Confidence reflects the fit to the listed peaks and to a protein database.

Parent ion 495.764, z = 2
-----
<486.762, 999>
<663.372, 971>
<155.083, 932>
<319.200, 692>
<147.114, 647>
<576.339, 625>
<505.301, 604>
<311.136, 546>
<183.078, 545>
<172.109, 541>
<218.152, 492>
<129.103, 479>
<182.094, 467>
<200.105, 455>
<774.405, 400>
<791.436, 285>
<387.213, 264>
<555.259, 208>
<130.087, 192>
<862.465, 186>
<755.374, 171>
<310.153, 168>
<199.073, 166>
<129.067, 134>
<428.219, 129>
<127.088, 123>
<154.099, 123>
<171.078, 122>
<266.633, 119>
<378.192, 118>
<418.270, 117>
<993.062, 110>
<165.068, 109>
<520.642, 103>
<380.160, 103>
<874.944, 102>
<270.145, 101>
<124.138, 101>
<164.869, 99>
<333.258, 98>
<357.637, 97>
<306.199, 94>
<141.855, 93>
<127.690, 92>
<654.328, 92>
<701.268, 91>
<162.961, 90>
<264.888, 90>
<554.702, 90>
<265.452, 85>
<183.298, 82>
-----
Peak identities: 147.114 -> y1 +K | 218.152 -> y2 +A | 319.200 -> y3 +T | 418.270 -> y4 +V | 505.301 -> y5 +S | 576.339 -> y6 +A | 663.372 -> y7 +S | 791.436 -> y8 +Q | 862.465 -> y9 +A | 200.105 -> b2 +QA | 129.103 -> y1-H2O | 130.087 -> y1-NH3 | 774.405 -> y8-NH3 | 387.213 -> y8-H2O 2+ | 182.094 -> b2-H2O | 183.078 -> b2-NH3 | 310.153 -> b3-H2O | 311.136 -> b3-NH3 | 555.259 -> b6-H2O | 654.328 -> b7-H2O | 755.374 -> b8-H2O | 172.109 -> a2 | 486.762 -> precursor-H2O 2+
Sequence: QAQSASVTAK
Reliability: very high
Calculated mass: 989.5142 Da | Matched intensity: 73% | Bonds covered: 9 of 9 | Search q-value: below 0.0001 | From protein: Endoplasmic reticulum transmembrane protein (LOC113502117, A0A7E5WF20) | Residues: 137-146 | Precursor neutral mass: 989.513 Da

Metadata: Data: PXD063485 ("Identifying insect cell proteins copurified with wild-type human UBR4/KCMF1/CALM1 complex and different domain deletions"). organism=Trichoplusia ni. Experimental condition: strain: High Five cells; material: purified recombinant human UBR4/KCMF1/CALM1 complex with copurified insect proteins; extract: HisTrap affinity and size-exclusion purification. The proteins had been digested by trypsin. Note that the data were acquired on Orbitrap Exploris 480 with HCD fragmentation.